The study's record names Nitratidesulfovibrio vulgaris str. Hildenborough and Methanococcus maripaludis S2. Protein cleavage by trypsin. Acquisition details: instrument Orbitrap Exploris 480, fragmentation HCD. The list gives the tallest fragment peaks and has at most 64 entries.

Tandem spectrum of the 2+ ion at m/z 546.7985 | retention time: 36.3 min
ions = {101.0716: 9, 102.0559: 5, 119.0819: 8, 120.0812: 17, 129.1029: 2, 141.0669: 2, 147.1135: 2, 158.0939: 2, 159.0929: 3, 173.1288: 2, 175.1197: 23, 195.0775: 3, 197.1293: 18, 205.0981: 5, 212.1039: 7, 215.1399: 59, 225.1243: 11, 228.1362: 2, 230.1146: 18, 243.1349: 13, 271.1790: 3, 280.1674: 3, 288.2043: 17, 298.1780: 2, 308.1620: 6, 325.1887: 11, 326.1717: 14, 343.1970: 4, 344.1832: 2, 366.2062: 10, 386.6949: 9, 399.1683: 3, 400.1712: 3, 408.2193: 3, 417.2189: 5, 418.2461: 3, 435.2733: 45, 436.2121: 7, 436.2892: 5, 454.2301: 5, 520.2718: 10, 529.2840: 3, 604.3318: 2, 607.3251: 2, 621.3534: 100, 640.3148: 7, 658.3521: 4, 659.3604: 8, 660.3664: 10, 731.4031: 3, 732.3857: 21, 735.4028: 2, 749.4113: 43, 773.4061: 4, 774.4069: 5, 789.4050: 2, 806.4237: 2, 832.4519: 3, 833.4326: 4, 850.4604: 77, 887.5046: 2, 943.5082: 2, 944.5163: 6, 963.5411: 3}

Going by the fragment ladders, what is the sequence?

Neutral mass 1091.582 Da (precursor m/z 546.7985, 2+).

y-ion series, C-terminus onward, starting at 19.018 (water plus a proton):
y1 175.1197: +156.1019 = R
y2 288.2043: +113.0846 = L/I
y3 435.2733: +147.0690 = F
y4 621.3534: +186.0801 = W
y5 749.4113: +128.0579 = Q
y6 850.4604: +101.0491 = T
y7 963.5411: +113.0807 = L/I
From the last y ion to the whole peptide (MH+): 129.05 = E

b series from the N-terminal end, starting value H+ (1.007):
b2 243.1349: +242.1276 = a gap, perhaps E + L/I, or K + N
b3 344.1832: +101.0483 = T

The match is the peptide ELTQWFLR. Its calculated mass is 1091.576 Da. Note that the steps do not separate L from I.

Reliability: almost certain, 99%
Fragment assignments:
* 175.1197 = y1
* 288.2043 = y2
* 435.2733 = y3
* 621.3534 = y4
* 749.4113 = y5
* 850.4604 = y6
* 963.5411 = y7
* 243.1349 = b2
* 344.1832 = b3
* 158.0939 = y1-NH3
* 271.1790 = y2-NH3
* 418.2461 = y3-NH3
* 604.3318 = y4-NH3
* 732.3857 = y5-NH3
* 832.4519 = y6-H2O
* 833.4326 = y6-NH3
* 417.2189 = y6-NH3 2+
* 225.1243 = b2-H2O
* 326.1717 = b3-H2O
* 454.2301 = b4-H2O
* 640.3148 = b5-H2O
* 102.0559 = a1
* 215.1399 = a2
* 212.1039 = int(TQ-H2O)
* 230.1146 = int(TQ)
* 325.1887 = int(LTQ-H2O)
* 343.1970 = int(LTQ)
* 101.0716 = immonium Q
* 120.0812 = immonium F
* 159.0929 = immonium W